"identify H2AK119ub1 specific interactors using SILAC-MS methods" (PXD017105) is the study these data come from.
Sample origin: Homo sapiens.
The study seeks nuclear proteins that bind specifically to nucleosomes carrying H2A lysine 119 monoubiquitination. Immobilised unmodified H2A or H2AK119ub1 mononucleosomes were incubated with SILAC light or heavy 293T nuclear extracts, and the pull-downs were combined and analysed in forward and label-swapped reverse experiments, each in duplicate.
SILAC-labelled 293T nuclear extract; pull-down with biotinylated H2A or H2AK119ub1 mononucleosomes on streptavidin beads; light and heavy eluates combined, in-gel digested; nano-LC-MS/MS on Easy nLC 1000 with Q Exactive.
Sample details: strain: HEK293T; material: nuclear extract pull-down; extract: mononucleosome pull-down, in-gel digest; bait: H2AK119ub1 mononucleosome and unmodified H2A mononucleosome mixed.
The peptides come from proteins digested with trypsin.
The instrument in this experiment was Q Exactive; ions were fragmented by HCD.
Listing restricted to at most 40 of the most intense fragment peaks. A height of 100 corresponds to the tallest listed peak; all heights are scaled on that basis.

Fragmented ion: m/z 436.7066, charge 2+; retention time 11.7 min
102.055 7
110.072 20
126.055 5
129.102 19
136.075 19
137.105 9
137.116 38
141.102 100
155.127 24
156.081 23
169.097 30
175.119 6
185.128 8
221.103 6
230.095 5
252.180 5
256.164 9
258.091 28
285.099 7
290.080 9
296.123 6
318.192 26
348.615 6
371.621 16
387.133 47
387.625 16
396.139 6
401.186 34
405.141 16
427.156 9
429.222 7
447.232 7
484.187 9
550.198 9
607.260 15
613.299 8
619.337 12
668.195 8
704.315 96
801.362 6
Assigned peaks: 102.055 immonium E | 136.075 immonium Y | 137.116 y1-18 | 141.102 a2 | 155.127 y1 | 169.097 b2 | 230.095 PC(cam)-28 internal | 258.091 PC(cam) internal | 290.080 C(cam)E internal | 318.192 y2 | 387.133 PC(cam)E internal | 401.186 y6^2+ | 429.222 y3-18 | 447.232 y3 | 484.187 PPC(cam)E internal | 550.198 PC(cam)EY internal | 607.260 y4 | 704.315 y5 | 801.362 y6
Candidate sequences: {"APPC(cam)EYK(+8)": "secure"}
Mods: carbamidomethylation on C4 and a heavy SILAC label on K7
Error: -0.3 ppm
Protein: DNA-dependent protein kinase catalytic subunit (PRKDC, P78527)
Residues: 3834-3840
Observed mass: 871.399 Da
Residues whose order the peaks leave open: none